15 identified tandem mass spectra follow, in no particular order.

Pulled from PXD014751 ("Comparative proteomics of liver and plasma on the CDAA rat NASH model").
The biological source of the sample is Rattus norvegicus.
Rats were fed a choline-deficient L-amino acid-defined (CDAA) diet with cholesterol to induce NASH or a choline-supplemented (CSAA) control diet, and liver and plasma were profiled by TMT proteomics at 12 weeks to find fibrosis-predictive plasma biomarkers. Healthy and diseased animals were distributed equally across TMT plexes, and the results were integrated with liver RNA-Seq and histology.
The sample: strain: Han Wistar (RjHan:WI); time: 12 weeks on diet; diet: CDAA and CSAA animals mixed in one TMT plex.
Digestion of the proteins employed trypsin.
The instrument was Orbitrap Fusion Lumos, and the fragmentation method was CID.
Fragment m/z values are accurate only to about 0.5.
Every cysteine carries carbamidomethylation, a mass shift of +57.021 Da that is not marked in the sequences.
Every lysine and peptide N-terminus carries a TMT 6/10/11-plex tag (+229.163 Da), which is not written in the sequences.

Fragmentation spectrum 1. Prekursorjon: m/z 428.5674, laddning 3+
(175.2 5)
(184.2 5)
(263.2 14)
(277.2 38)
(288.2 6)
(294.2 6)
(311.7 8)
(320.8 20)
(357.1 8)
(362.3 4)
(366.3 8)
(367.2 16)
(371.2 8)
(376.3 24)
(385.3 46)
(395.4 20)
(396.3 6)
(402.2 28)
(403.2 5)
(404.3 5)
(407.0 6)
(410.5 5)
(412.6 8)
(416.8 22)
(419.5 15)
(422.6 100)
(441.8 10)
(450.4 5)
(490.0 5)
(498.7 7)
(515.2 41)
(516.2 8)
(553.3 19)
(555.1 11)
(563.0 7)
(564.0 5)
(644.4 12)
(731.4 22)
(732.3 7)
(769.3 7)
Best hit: HGESELNLR
ID confidence: almost certain
Not ruled out: none found
Measured neutral mass: 1282.680 Da
Residues the ladder does not order: G2-E3
Fragment annotation:
(175.2 5) <y1>
(184.2 5) <b1++>
(263.2 14) <unknown>
(277.2 38) <b3++>
(288.2 6) <y2>
(294.2 6) <unknown>
(311.7 8) <b4-H2O++>
(320.8 20) <b4++>
(357.1 8) <y6-H2O++>
(362.3 4) <unknown>
(366.3 8) <y6++>
(367.2 16) <b1>
(371.2 8) <unknown>
(376.3 24) <b5-H2O++>
(385.3 46) <b5++>
(395.4 20) <unknown>
(396.3 6) <unknown>
(402.2 28) <y3>
(403.2 5) <y3 isotope>
(404.3 5) <unknown>
(407.0 6) <unknown>
(410.5 5) <unknown>
(412.6 8) <unknown>
(416.8 22) <unknown>
(419.5 15) <unknown>
(422.6 100) <prec-H2O+++>
(441.8 10) <b6++>
(450.4 5) <unknown>
(490.0 5) <unknown>
(498.7 7) <b7++>
(515.2 41) <y4>
(516.2 8) <y4 isotope>
(553.3 19) <b3>
(555.1 11) <b8++>
(563.0 7) <unknown>
(564.0 5) <unknown>
(644.4 12) <y5>
(731.4 22) <y6>
(732.3 7) <y6 isotope>
(769.3 7) <b5>

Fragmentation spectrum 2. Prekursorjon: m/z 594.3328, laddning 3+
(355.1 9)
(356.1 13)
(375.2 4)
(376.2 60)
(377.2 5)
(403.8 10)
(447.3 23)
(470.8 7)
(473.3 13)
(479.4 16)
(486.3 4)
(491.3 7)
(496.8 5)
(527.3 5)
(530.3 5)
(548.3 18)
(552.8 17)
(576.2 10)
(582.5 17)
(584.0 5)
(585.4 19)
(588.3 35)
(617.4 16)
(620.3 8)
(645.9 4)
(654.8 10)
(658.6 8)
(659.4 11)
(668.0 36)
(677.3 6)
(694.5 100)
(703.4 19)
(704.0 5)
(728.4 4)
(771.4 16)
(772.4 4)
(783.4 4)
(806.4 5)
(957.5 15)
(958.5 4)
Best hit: AVEEIWFETAK
ID confidence: almost certain
Not ruled out: none found
Measured neutral mass: 1779.977 Da
Residues the ladder does not order: A1-I5
Fragment annotation:
(355.1 9) <unknown>
(356.1 13) <unknown>
(375.2 4) <unknown>
(376.2 60) <y1>
(377.2 5) <unknown>
(403.8 10) <y5-H2O++>
(447.3 23) <y2>
(470.8 7) <unknown>
(473.3 13) <unknown>
(479.4 16) <b6++>
(486.3 4) <unknown>
(491.3 7) <unknown>
(496.8 5) <y6-H2O++>
(527.3 5) <unknown>
(530.3 5) <y3-H2O>
(548.3 18) <y3>
(552.8 17) <b7++>
(576.2 10) <unknown>
(582.5 17) <unknown>
(584.0 5) <unknown>
(585.4 19) <unknown>
(588.3 35) <prec-H2O+++>
(617.4 16) <b8++>
(620.3 8) <unknown>
(645.9 4) <unknown>
(654.8 10) <unknown>
(658.6 8) <unknown>
(659.4 11) <unknown>
(668.0 36) <b9++>
(677.3 6) <y4>
(694.5 100) <b10-H2O++>
(703.4 19) <b10++>
(704.0 5) <unknown>
(728.4 4) <unknown>
(771.4 16) <b5>
(772.4 4) <b5 isotope>
(783.4 4) <unknown>
(806.4 5) <unknown>
(957.5 15) <b6>
(958.5 4) <b6 isotope>

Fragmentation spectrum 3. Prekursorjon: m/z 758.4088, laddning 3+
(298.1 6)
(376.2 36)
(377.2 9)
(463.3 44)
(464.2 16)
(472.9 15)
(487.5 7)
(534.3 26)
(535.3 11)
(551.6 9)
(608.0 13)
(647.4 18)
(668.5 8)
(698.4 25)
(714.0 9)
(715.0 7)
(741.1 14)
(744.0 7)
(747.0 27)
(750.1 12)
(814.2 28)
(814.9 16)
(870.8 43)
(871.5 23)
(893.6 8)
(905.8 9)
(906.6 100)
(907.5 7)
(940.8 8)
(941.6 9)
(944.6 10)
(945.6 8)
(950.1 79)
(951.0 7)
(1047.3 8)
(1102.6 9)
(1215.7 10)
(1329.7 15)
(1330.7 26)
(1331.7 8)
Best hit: LGASNDWQLDPAELASK
ID confidence: highly likely
Not ruled out: none found
Measured neutral mass: 2272.205 Da
Residues the ladder does not order: L1-D6, A12-E13
Fragment annotation:
(298.1 6) <unknown>
(376.2 36) <y1>
(377.2 9) <y1 isotope>
(463.3 44) <y2>
(464.2 16) <y2 isotope>
(472.9 15) <y7++>
(487.5 7) <b7++>
(534.3 26) <y3>
(535.3 11) <y3 isotope>
(551.6 9) <b8++>
(608.0 13) <b9++>
(647.4 18) <y4>
(668.5 8) <unknown>
(698.4 25) <unknown>
(714.0 9) <b11++>
(715.0 7) <unknown>
(741.1 14) <unknown>
(744.0 7) <y11++>
(747.0 27) <unknown>
(750.1 12) <unknown>
(814.2 28) <b13++>
(814.9 16) <unknown>
(870.8 43) <b14++>
(871.5 23) <unknown>
(893.6 8) <unknown>
(905.8 9) <b15++>
(906.6 100) <unknown>
(907.5 7) <unknown>
(940.8 8) <unknown>
(941.6 9) <unknown>
(944.6 10) <y7>
(945.6 8) <unknown>
(950.1 79) <unknown>
(951.0 7) <unknown>
(1047.3 8) <unknown>
(1102.6 9) <unknown>
(1215.7 10) <unknown>
(1329.7 15) <b10>
(1330.7 26) <unknown>
(1331.7 8) <unknown>

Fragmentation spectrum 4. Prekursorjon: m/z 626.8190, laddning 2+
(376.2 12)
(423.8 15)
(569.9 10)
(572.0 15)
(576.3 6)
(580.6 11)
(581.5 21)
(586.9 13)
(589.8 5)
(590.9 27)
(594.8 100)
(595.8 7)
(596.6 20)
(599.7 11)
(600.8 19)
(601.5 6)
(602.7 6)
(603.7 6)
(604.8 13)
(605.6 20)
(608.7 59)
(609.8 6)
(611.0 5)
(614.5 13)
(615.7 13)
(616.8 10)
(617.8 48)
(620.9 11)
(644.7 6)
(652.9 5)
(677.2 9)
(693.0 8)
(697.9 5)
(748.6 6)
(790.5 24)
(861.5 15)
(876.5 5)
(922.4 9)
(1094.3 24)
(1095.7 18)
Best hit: TCSVIACGR
ID confidence: highly likely
Not ruled out: none found
Taxon: Rattus norvegicus
Measured neutral mass: 1251.623 Da
Residues the ladder does not order: C2-V4, C7-R9
Fragment annotation:
(376.2 12) <unknown>
(423.8 15) <unknown>
(569.9 10) <unknown>
(572.0 15) <unknown>
(576.3 6) <y5>
(580.6 11) <unknown>
(581.5 21) <unknown>
(586.9 13) <unknown>
(589.8 5) <unknown>
(590.9 27) <unknown>
(594.8 100) <unknown>
(595.8 7) <unknown>
(596.6 20) <unknown>
(599.7 11) <unknown>
(600.8 19) <unknown>
(601.5 6) <unknown>
(602.7 6) <unknown>
(603.7 6) <unknown>
(604.8 13) <unknown>
(605.6 20) <unknown>
(608.7 59) <unknown>
(609.8 6) <unknown>
(611.0 5) <unknown>
(614.5 13) <unknown>
(615.7 13) <unknown>
(616.8 10) <unknown>
(617.8 48) <prec-H2O++>
(620.9 11) <unknown>
(644.7 6) <unknown>
(652.9 5) <unknown>
(677.2 9) <b4>
(693.0 8) <unknown>
(697.9 5) <unknown>
(748.6 6) <unknown>
(790.5 24) <b5>
(861.5 15) <b6>
(876.5 5) <unknown>
(922.4 9) <y8>
(1094.3 24) <unknown>
(1095.7 18) <unknown>

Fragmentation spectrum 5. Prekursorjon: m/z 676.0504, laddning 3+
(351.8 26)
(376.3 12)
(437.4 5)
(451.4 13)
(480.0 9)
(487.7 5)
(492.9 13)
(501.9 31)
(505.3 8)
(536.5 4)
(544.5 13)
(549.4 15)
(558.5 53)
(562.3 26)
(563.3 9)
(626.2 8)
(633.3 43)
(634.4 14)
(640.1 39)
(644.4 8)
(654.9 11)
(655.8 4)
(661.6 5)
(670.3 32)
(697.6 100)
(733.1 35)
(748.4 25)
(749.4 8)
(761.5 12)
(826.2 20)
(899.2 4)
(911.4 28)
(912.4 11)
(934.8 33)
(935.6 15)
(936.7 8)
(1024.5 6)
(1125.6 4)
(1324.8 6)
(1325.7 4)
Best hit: KDAQTLYDAGEK
ID confidence: almost certain
Not ruled out: none found
Taxon: Rattus norvegicus
Measured neutral mass: 2025.129 Da
Residues the ladder does not order: K1-D2, A3-Q4
Fragment annotation:
(351.8 26) <b2++>
(376.3 12) <y1>
(437.4 5) <unknown>
(451.4 13) <b4++>
(480.0 9) <unknown>
(487.7 5) <unknown>
(492.9 13) <b5-H2O++>
(501.9 31) <b5++>
(505.3 8) <y2>
(536.5 4) <unknown>
(544.5 13) <unknown>
(549.4 15) <b6-H2O++>
(558.5 53) <b6++>
(562.3 26) <y3>
(563.3 9) <unknown>
(626.2 8) <unknown>
(633.3 43) <y4>
(634.4 14) <y4 isotope>
(640.1 39) <b7++>
(644.4 8) <unknown>
(654.9 11) <unknown>
(655.8 4) <unknown>
(661.6 5) <unknown>
(670.3 32) <prec-H2O+++>
(697.6 100) <b8++>
(733.1 35) <b9++>
(748.4 25) <y5>
(749.4 8) <y5 isotope>
(761.5 12) <b10++>
(826.2 20) <b11++>
(899.2 4) <unknown>
(911.4 28) <y6>
(912.4 11) <y6 isotope>
(934.8 33) <unknown>
(935.6 15) <unknown>
(936.7 8) <unknown>
(1024.5 6) <y7>
(1125.6 4) <y8>
(1324.8 6) <y10>
(1325.7 4) <y10 isotope>

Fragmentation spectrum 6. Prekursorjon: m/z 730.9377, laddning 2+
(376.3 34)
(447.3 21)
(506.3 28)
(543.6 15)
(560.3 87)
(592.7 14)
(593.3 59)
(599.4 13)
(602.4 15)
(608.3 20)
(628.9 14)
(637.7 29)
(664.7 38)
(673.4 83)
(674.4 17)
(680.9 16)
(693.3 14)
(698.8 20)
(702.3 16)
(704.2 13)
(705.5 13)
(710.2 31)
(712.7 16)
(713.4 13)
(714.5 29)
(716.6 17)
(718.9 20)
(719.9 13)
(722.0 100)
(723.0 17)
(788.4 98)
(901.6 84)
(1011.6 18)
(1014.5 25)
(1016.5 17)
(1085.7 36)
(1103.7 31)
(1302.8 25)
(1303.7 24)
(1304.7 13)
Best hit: QSDLDILAK
ID confidence: almost certain
Not ruled out: none found
Taxon: Rattus norvegicus
Measured neutral mass: 1459.861 Da
Residues the ladder does not order: none
Fragment annotation:
(376.3 34) <y1>
(447.3 21) <y2>
(506.3 28) <unknown>
(543.6 15) <unknown>
(560.3 87) <b3>
(592.7 14) <unknown>
(593.3 59) <unknown>
(599.4 13) <unknown>
(602.4 15) <unknown>
(608.3 20) <unknown>
(628.9 14) <unknown>
(637.7 29) <unknown>
(664.7 38) <unknown>
(673.4 83) <y4>
(674.4 17) <y4 isotope>
(680.9 16) <unknown>
(693.3 14) <unknown>
(698.8 20) <unknown>
(702.3 16) <unknown>
(704.2 13) <unknown>
(705.5 13) <unknown>
(710.2 31) <unknown>
(712.7 16) <unknown>
(713.4 13) <unknown>
(714.5 29) <unknown>
(716.6 17) <unknown>
(718.9 20) <unknown>
(719.9 13) <unknown>
(722.0 100) <prec-H2O++>
(723.0 17) <unknown>
(788.4 98) <y5>
(901.6 84) <y6>
(1011.6 18) <unknown>
(1014.5 25) <b7>
(1016.5 17) <y7>
(1085.7 36) <b8>
(1103.7 31) <y8>
(1302.8 25) <unknown>
(1303.7 24) <unknown>
(1304.7 13) <unknown>

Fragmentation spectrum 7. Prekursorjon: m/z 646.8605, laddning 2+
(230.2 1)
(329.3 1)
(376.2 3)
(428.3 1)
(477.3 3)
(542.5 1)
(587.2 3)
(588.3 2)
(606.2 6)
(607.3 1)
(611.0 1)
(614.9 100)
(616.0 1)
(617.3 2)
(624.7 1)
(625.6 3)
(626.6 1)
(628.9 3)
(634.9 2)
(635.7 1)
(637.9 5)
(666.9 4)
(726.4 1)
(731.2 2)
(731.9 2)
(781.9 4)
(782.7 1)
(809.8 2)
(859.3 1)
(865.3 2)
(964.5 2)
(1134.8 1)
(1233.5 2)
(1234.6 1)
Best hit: VVNIASTM(+15.99)GR
ID confidence: highly likely
Not ruled out: none found
Taxon: Rattus norvegicus
Measured neutral mass: 1291.706 Da
Residues the ladder does not order: V2-N3, I4-A5, S6-R10
Fragment annotation:
(230.2 1) <unknown>
(329.3 1) <unknown>
(376.2 3) <y7++>
(428.3 1) <unknown>
(477.3 3) <unknown>
(542.5 1) <unknown>
(587.2 3) <unknown>
(588.3 2) <unknown>
(606.2 6) <unknown>
(607.3 1) <unknown>
(611.0 1) <unknown>
(614.9 100) <unknown>
(616.0 1) <unknown>
(617.3 2) <unknown>
(624.7 1) <unknown>
(625.6 3) <unknown>
(626.6 1) <unknown>
(628.9 3) <unknown>
(634.9 2) <unknown>
(635.7 1) <unknown>
(637.9 5) <prec-H2O++>
(666.9 4) <unknown>
(726.4 1) <b5>
(731.2 2) <unknown>
(731.9 2) <unknown>
(781.9 4) <unknown>
(782.7 1) <unknown>
(809.8 2) <unknown>
(859.3 1) <unknown>
(865.3 2) <unknown>
(964.5 2) <y9>
(1134.8 1) <unknown>
(1233.5 2) <unknown>
(1234.6 1) <unknown>

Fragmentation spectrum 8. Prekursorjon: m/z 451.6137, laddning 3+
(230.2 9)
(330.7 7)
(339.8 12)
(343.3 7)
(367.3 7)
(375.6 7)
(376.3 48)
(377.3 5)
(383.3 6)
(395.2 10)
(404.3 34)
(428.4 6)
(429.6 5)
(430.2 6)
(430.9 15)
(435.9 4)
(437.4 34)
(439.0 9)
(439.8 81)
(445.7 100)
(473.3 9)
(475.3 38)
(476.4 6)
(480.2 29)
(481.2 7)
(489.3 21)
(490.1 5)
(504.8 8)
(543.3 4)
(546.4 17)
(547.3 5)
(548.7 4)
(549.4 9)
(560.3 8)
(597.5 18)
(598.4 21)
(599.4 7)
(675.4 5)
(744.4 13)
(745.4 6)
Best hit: HIPTEAVK
ID confidence: almost certain
Not ruled out: none found
Taxon: Rattus norvegicus
Measured neutral mass: 1351.819 Da
Residues the ladder does not order: P3-T4
Fragment annotation:
(230.2 9) <unknown>
(330.7 7) <b4-H2O++>
(339.8 12) <b4++>
(343.3 7) <unknown>
(367.3 7) <b1>
(375.6 7) <unknown>
(376.3 48) <y1>
(377.3 5) <y1 isotope>
(383.3 6) <unknown>
(395.2 10) <b5-H2O++>
(404.3 34) <b5++>
(428.4 6) <unknown>
(429.6 5) <unknown>
(430.2 6) <unknown>
(430.9 15) <b6-H2O++>
(435.9 4) <unknown>
(437.4 34) <y6++>
(439.0 9) <unknown>
(439.8 81) <b6++>
(445.7 100) <prec-H2O+++>
(473.3 9) <unknown>
(475.3 38) <y2>
(476.4 6) <y2 isotope>
(480.2 29) <b2>
(481.2 7) <b2 isotope>
(489.3 21) <b7++>
(490.1 5) <unknown>
(504.8 8) <unknown>
(543.3 4) <unknown>
(546.4 17) <y3>
(547.3 5) <y3 isotope>
(548.7 4) <unknown>
(549.4 9) <a3>
(560.3 8) <unknown>
(597.5 18) <unknown>
(598.4 21) <unknown>
(599.4 7) <unknown>
(675.4 5) <y4>
(744.4 13) <unknown>
(745.4 6) <unknown>

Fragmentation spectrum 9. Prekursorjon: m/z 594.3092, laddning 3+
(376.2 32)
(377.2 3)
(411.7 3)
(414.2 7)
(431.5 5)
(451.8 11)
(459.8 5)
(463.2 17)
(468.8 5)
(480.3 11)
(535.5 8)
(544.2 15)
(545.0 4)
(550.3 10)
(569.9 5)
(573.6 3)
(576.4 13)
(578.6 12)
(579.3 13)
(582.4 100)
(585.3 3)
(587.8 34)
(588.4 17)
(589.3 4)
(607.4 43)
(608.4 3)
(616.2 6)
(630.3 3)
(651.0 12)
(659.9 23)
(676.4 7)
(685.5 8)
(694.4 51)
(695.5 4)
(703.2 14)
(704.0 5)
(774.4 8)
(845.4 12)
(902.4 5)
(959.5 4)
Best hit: ASGNAGSAGGQSGSSK
ID confidence: almost certain
Not ruled out: none found
Taxon: Rattus norvegicus
Measured neutral mass: 1779.906 Da
Residues the ladder does not order: A1-A5, G6-S7
Fragment annotation:
(376.2 32) <y1>
(377.2 3) <y1 isotope>
(411.7 3) <y6++>
(414.2 7) <b8-H2O++>
(431.5 5) <unknown>
(451.8 11) <b9++>
(459.8 5) <unknown>
(463.2 17) <y2>
(468.8 5) <y8++>
(480.3 11) <b10++>
(535.5 8) <unknown>
(544.2 15) <b11++>
(545.0 4) <unknown>
(550.3 10) <y3>
(569.9 5) <unknown>
(573.6 3) <unknown>
(576.4 13) <y11++>
(578.6 12) <unknown>
(579.3 13) <unknown>
(582.4 100) <unknown>
(585.3 3) <unknown>
(587.8 34) <b12++>
(588.4 17) <unknown>
(589.3 4) <unknown>
(607.4 43) <y4>
(608.4 3) <y4 isotope>
(616.2 6) <b13++>
(630.3 3) <b5>
(651.0 12) <b14-H2O++>
(659.9 23) <b14++ or y13-H2O++>
(676.4 7) <y5-H2O>
(685.5 8) <unknown>
(694.4 51) <y5>
(695.5 4) <y5 isotope>
(703.2 14) <b15++>
(704.0 5) <unknown>
(774.4 8) <b7>
(845.4 12) <b8>
(902.4 5) <b9>
(959.5 4) <b10>

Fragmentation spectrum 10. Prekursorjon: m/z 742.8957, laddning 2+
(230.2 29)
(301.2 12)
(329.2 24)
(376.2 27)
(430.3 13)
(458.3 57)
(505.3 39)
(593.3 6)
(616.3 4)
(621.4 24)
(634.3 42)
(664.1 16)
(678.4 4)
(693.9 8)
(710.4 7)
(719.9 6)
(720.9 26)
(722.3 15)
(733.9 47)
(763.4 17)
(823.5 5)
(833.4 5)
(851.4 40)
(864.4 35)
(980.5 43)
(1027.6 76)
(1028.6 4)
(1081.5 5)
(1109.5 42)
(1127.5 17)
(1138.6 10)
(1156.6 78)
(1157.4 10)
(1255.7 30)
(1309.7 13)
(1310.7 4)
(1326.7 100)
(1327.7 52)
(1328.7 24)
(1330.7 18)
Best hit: VEYTEEEK
ID confidence: almost certain
Not ruled out: none found
Taxon: Rattus norvegicus
Measured neutral mass: 1483.777 Da
Residues the ladder does not order: none
Fragment annotation:
(230.2 29) <unknown>
(301.2 12) <a1>
(329.2 24) <b1>
(376.2 27) <y1>
(430.3 13) <a2>
(458.3 57) <b2>
(505.3 39) <y2>
(593.3 6) <a3>
(616.3 4) <y3-H2O>
(621.4 24) <b3>
(634.3 42) <y3>
(664.1 16) <unknown>
(678.4 4) <unknown>
(693.9 8) <unknown>
(710.4 7) <unknown>
(719.9 6) <unknown>
(720.9 26) <unknown>
(722.3 15) <b4>
(733.9 47) <prec-H2O++>
(763.4 17) <y4>
(823.5 5) <a5>
(833.4 5) <b5-H2O>
(851.4 40) <b5>
(864.4 35) <y5>
(980.5 43) <b6>
(1027.6 76) <y6>
(1028.6 4) <y6 isotope>
(1081.5 5) <a7>
(1109.5 42) <b7>
(1127.5 17) <unknown>
(1138.6 10) <y7-H2O>
(1156.6 78) <y7>
(1157.4 10) <y7 isotope>
(1255.7 30) <unknown>
(1309.7 13) <unknown>
(1310.7 4) <unknown>
(1326.7 100) <unknown>
(1327.7 52) <unknown>
(1328.7 24) <unknown>
(1330.7 18) <unknown>

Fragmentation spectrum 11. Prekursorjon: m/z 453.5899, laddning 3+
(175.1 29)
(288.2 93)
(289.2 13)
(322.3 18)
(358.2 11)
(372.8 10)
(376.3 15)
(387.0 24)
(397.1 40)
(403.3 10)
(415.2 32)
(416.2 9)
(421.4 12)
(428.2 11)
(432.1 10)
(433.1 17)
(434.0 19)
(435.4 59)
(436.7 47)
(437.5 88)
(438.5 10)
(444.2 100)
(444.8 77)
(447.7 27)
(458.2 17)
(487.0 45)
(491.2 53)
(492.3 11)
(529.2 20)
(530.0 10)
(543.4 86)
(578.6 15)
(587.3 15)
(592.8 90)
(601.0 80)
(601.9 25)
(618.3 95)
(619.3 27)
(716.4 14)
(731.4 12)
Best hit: QEREEALVR
ID confidence: almost certain
Not ruled out: none found
Taxon: Rattus norvegicus
Measured neutral mass: 1357.748 Da
Residues the ladder does not order: A6-L7
Fragment annotation:
(175.1 29) <y1>
(288.2 93) <unknown>
(289.2 13) <unknown>
(322.3 18) <b3++>
(358.2 11) <b1>
(372.8 10) <unknown>
(376.3 15) <unknown>
(387.0 24) <y3 or b4++>
(397.1 40) <unknown>
(403.3 10) <unknown>
(415.2 32) <unknown>
(416.2 9) <unknown>
(421.4 12) <unknown>
(428.2 11) <unknown>
(432.1 10) <unknown>
(433.1 17) <unknown>
(434.0 19) <unknown>
(435.4 59) <unknown>
(436.7 47) <y7++>
(437.5 88) <unknown>
(438.5 10) <unknown>
(444.2 100) <unknown>
(444.8 77) <unknown>
(447.7 27) <prec-H2O+++>
(458.2 17) <y4>
(487.0 45) <b6++ or b2>
(491.2 53) <unknown>
(492.3 11) <unknown>
(529.2 20) <unknown>
(530.0 10) <unknown>
(543.4 86) <b7++>
(578.6 15) <unknown>
(587.3 15) <y5>
(592.8 90) <b8++>
(601.0 80) <unknown>
(601.9 25) <unknown>
(618.3 95) <unknown>
(619.3 27) <unknown>
(716.4 14) <y6>
(731.4 12) <unknown>

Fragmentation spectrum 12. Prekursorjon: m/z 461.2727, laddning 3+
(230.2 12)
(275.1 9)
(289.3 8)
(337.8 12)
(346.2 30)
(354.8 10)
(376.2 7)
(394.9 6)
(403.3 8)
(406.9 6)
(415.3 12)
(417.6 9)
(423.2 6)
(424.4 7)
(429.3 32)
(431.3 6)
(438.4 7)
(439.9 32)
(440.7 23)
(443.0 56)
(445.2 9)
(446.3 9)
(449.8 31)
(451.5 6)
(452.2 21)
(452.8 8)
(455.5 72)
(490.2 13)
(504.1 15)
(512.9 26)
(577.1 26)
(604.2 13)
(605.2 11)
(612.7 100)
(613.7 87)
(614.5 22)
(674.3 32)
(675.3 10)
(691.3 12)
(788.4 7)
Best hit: ARHNPSNK
ID confidence: highly likely
Not ruled out: none found
Taxon: Rattus norvegicus
Measured neutral mass: 1380.796 Da
Residues the ladder does not order: A1-H3
Fragment annotation:
(230.2 12) <unknown>
(275.1 9) <unknown>
(289.3 8) <y3++>
(337.8 12) <y4++>
(346.2 30) <unknown>
(354.8 10) <b4++>
(376.2 7) <y1>
(394.9 6) <unknown>
(403.3 8) <b5++>
(406.9 6) <unknown>
(415.3 12) <unknown>
(417.6 9) <unknown>
(423.2 6) <unknown>
(424.4 7) <unknown>
(429.3 32) <a2>
(431.3 6) <unknown>
(438.4 7) <unknown>
(439.9 32) <unknown>
(440.7 23) <unknown>
(443.0 56) <unknown>
(445.2 9) <unknown>
(446.3 9) <unknown>
(449.8 31) <unknown>
(451.5 6) <unknown>
(452.2 21) <unknown>
(452.8 8) <unknown>
(455.5 72) <prec-H2O+++>
(490.2 13) <y2>
(504.1 15) <b7++>
(512.9 26) <unknown>
(577.1 26) <y3 or b3-NH3>
(604.2 13) <unknown>
(605.2 11) <unknown>
(612.7 100) <unknown>
(613.7 87) <unknown>
(614.5 22) <unknown>
(674.3 32) <y4>
(675.3 10) <y4 isotope>
(691.3 12) <unknown>
(788.4 7) <y5>

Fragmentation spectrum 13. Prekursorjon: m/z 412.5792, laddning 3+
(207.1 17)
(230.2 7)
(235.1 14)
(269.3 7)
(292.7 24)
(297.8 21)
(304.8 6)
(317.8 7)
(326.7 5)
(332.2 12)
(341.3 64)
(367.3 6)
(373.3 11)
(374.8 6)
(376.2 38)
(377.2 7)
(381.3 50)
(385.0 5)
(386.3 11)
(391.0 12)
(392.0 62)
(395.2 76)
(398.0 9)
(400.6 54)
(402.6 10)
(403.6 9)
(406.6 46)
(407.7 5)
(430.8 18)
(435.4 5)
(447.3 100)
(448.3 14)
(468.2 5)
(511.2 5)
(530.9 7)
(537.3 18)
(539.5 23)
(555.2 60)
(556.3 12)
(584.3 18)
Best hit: HTSPHAK
ID confidence: almost certain
Not ruled out: none found
Measured neutral mass: 1234.716 Da
Residues the ladder does not order: none
Fragment annotation:
(207.1 17) <unknown>
(230.2 7) <unknown>
(235.1 14) <unknown>
(269.3 7) <unknown>
(292.7 24) <y3++>
(297.8 21) <unknown>
(304.8 6) <unknown>
(317.8 7) <unknown>
(326.7 5) <b4++>
(332.2 12) <unknown>
(341.3 64) <y4++>
(367.3 6) <b1>
(373.3 11) <unknown>
(374.8 6) <unknown>
(376.2 38) <y1>
(377.2 7) <y1 isotope>
(381.3 50) <unknown>
(385.0 5) <y5++>
(386.3 11) <b5-H2O++>
(391.0 12) <unknown>
(392.0 62) <unknown>
(395.2 76) <b5++>
(398.0 9) <unknown>
(400.6 54) <unknown>
(402.6 10) <unknown>
(403.6 9) <unknown>
(406.6 46) <prec-H2O+++>
(407.7 5) <unknown>
(430.8 18) <b6++>
(435.4 5) <y6++>
(447.3 100) <y2>
(448.3 14) <y2 isotope>
(468.2 5) <b2>
(511.2 5) <unknown>
(530.9 7) <unknown>
(537.3 18) <b3-H2O>
(539.5 23) <unknown>
(555.2 60) <b3>
(556.3 12) <b3 isotope>
(584.3 18) <y3>

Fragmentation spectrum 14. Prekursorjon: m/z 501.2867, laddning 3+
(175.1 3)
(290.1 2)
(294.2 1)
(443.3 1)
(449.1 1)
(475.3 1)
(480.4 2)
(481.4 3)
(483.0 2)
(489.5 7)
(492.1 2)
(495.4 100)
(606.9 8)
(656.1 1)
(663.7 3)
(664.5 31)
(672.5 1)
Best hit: KPGGEREDR
ID confidence: highly likely
Not ruled out: none found
Taxon: Rattus norvegicus
Measured neutral mass: 1500.838 Da
Residues the ladder does not order: K1-E7
Fragment annotation:
(175.1 3) <y1>
(290.1 2) <y2>
(294.2 1) <unknown>
(443.3 1) <unknown>
(449.1 1) <unknown>
(475.3 1) <unknown>
(480.4 2) <unknown>
(481.4 3) <unknown>
(483.0 2) <unknown>
(489.5 7) <unknown>
(492.1 2) <unknown>
(495.4 100) <prec-H2O+++>
(606.9 8) <b7++>
(656.1 1) <unknown>
(663.7 3) <unknown>
(664.5 31) <b8++>
(672.5 1) <unknown>

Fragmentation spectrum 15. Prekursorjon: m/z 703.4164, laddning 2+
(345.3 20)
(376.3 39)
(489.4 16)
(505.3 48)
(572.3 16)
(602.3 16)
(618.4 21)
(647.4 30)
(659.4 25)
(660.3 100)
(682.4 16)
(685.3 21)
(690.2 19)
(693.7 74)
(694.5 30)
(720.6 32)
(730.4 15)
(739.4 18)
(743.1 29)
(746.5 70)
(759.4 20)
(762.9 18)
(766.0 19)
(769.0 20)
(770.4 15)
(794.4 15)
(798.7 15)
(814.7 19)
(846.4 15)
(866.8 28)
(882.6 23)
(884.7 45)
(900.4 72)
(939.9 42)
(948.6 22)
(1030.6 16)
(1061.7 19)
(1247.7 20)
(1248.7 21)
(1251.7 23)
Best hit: DLSDVSALK
ID confidence: almost certain
Not ruled out: none found
Taxon: Rattus norvegicus
Measured neutral mass: 1404.818 Da
Residues the ladder does not order: S3-D4
Fragment annotation:
(345.3 20) <b1>
(376.3 39) <y1>
(489.4 16) <y2>
(505.3 48) <unknown>
(572.3 16) <unknown>
(602.3 16) <unknown>
(618.4 21) <unknown>
(647.4 30) <y4>
(659.4 25) <unknown>
(660.3 100) <b4>
(682.4 16) <unknown>
(685.3 21) <unknown>
(690.2 19) <unknown>
(693.7 74) <unknown>
(694.5 30) <prec-H2O++>
(720.6 32) <unknown>
(730.4 15) <unknown>
(739.4 18) <unknown>
(743.1 29) <unknown>
(746.5 70) <y5>
(759.4 20) <b5>
(762.9 18) <unknown>
(766.0 19) <unknown>
(769.0 20) <unknown>
(770.4 15) <unknown>
(794.4 15) <unknown>
(798.7 15) <unknown>
(814.7 19) <unknown>
(846.4 15) <b6>
(866.8 28) <unknown>
(882.6 23) <unknown>
(884.7 45) <unknown>
(900.4 72) <unknown>
(939.9 42) <unknown>
(948.6 22) <y7>
(1030.6 16) <b8>
(1061.7 19) <y8>
(1247.7 20) <unknown>
(1248.7 21) <unknown>
(1251.7 23) <unknown>